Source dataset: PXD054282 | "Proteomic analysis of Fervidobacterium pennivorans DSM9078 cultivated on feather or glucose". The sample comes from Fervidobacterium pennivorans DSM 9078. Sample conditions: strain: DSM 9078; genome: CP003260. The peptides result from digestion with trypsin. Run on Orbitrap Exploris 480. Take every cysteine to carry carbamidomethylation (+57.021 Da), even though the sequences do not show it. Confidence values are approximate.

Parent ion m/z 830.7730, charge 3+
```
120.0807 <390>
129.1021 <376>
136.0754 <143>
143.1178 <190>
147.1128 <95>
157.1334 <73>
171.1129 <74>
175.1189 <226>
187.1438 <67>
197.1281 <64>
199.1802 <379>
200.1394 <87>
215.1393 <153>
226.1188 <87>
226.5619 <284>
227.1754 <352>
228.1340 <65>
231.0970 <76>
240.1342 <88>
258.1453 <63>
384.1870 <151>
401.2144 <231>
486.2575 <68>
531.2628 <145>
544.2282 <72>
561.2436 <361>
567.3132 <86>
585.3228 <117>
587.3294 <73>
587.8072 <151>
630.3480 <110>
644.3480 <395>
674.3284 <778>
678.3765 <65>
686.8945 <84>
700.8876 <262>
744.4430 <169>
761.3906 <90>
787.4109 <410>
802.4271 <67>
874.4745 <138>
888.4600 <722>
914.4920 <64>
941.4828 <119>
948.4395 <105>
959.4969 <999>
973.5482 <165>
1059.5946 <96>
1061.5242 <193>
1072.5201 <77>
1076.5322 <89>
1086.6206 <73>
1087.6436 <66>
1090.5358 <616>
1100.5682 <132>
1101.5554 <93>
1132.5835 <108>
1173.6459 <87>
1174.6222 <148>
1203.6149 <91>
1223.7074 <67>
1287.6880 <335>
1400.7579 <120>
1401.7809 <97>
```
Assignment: LLLM(ox)TRPAFGGNLMATIICPER
Confidence in the match: 0.99
Modifications: oxidation on M4
Formula: C109H184N30O30S3
Calculated monoisotopic mass: 2489.2957 Da
Intensity explained: 66%
Protein match: Electron transfer flavoprotein, alpha subunit (Ferpe_1162, H9UCL8)
Protein positions: 129-150
Protein's organism: Fervidobacterium pennivorans
Neutral mass: 2489.297 Da
Marked peaks:
```
120.0807 <390> <imm. F>
129.1021 <376> <?>
136.0754 <143> <?>
143.1178 <190> <?>
147.1128 <95> <?>
157.1334 <73> <?>
171.1129 <74> <?>
175.1189 <226> <y1>
187.1438 <67> <int TI-CO>
197.1281 <64> <int TI-H2O>
199.1802 <379> <a2>
200.1394 <87> <int NL-CO>
215.1393 <153> <int TI>
226.1188 <87> <?>
226.5619 <284> <?>
227.1754 <352> <b2>
228.1340 <65> <int NL>
231.0970 <76> <?>
240.1342 <88> <?>
258.1453 <63> <?>
384.1870 <151> <y3-NH3>
401.2144 <231> <y3>
486.2575 <68> <?>
531.2628 <145> <?>
544.2282 <72> <?>
561.2436 <361> <y4>
567.3132 <86> <?>
585.3228 <117> <?>
587.3294 <73> <b11 2+>
587.8072 <151> <?>
630.3480 <110> <?>
644.3480 <395> <b12 2+>
674.3284 <778> <y5>
678.3765 <65> <?>
686.8945 <84> <?>
700.8876 <262> <b13 2+>
744.4430 <169> <b6>
761.3906 <90> <?>
787.4109 <410> <y6>
802.4271 <67> <?>
874.4745 <138> <?>
888.4600 <722> <y7>
914.4920 <64> <?>
941.4828 <119> <y8-H2O>
948.4395 <105> <?>
959.4969 <999> <y8>
973.5482 <165> <?>
1059.5946 <96> <b9>
1061.5242 <193> <?>
1072.5201 <77> <y9-H2O>
1076.5322 <89> <?>
1086.6206 <73> <?>
1087.6436 <66> <?>
1090.5358 <616> <y9>
1100.5682 <132> <?>
1101.5554 <93> <?>
1132.5835 <108> <?>
1173.6459 <87> <b11>
1174.6222 <148> <?>
1203.6149 <91> <y10>
1223.7074 <67> <?>
1287.6880 <335> <b12>
1400.7579 <120> <b13>
1401.7809 <97> <?>
```